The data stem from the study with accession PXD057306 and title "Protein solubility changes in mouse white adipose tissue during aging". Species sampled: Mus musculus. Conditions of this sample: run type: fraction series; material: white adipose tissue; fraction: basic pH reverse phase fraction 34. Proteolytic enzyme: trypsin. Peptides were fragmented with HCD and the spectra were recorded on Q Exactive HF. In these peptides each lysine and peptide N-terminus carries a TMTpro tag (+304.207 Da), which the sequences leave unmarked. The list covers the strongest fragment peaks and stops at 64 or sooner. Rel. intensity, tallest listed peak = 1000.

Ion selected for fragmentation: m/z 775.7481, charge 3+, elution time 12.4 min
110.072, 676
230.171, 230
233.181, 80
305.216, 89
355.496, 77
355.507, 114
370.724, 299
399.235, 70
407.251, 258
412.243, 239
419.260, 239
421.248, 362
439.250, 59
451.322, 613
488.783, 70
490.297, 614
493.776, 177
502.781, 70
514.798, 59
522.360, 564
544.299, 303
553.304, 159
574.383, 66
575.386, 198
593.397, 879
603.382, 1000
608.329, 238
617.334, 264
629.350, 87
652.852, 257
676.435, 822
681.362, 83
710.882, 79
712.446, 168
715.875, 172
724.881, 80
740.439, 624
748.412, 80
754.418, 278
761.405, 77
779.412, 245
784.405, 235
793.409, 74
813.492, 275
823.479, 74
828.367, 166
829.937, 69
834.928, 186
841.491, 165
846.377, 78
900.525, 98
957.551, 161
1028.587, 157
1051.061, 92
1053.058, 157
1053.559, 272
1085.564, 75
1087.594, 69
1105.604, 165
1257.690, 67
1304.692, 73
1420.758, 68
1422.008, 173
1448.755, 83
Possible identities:
1) NAIHTYTQAGSHM[+15.9949]AAK, 85%
2) NAIHTYTQAGSH[+15.9949]MAAK, 5%
Elemental formula: C88[13C]14H163N25[15N]4O30S | Theoretical neutral mass: 2324.2192 Da | Error: +1.4 ppm | Matched intensity: 82% | Protein match: Catalase (Cat, P24270) | Residues: 507-522 | Precursor neutral mass: 2324.222 Da
Annotation, assuming the first: 451.322 [y_1]; 522.360 [y_2]; 593.397 [y_3]; 439.250 [y_5++]; 419.260 [b_1]; 490.297 [b_2]; 603.382 [b_3]; 740.439 [b_4]; 370.724 [b_4++]; 841.491 [b_5]; 421.248 [b_5++]; 502.781 [b_6++]; 1105.604 [b_7]; 553.304 [b_7++]; 617.334 [b_8++]; 1304.692 [b_9]; 652.852 [b_9++]; 681.362 [b_10++]; 1448.755 [b_11]; 724.881 [b_11++]; 793.409 [b_12++]; 676.435 [y_4-CH4SO]; 407.251 [y_5-CH4SO++]; 900.525 [y_6-CH4SO]; 957.551 [y_7-CH4SO]; 1028.587 [y_8-CH4SO]; 1257.690 [y_10-CH4SO]; 823.479 [b_5-H2O]; 412.243 [b_5-H2O++]; 493.776 [b_6-H2O++]; 1087.594 [b_7-H2O]; 544.299 [b_7-H2O++]; 608.329 [b_8-H2O++]; 715.875 [b_11-H2O++]; 784.405 [b_12-H2O++]; 575.386 [a_3]; 712.446 [a_4]; 813.492 [a_5]; 1420.758 [a_11]; 754.418 [precursor-CH4SO+++]; 110.072 [imm H]; 305.216 [intact tag]